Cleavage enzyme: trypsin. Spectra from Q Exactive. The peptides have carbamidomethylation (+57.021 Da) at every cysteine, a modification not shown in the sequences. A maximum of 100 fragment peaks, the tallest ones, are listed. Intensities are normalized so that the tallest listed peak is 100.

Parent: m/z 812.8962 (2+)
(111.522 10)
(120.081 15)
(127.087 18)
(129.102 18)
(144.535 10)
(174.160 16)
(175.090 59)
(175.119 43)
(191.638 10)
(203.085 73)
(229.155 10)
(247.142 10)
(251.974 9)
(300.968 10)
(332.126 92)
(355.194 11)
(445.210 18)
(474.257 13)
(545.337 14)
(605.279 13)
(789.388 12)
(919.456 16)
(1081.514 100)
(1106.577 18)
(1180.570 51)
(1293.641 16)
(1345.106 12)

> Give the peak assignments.
175.090 is a2; 175.119 is y1; 203.085 is b2; 332.126 is b3; 445.210 is b4; 545.337 is y4; 1081.514 is y8; 1180.570 is y9

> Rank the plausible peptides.
* AMEIVYEEDELKR [almost certain]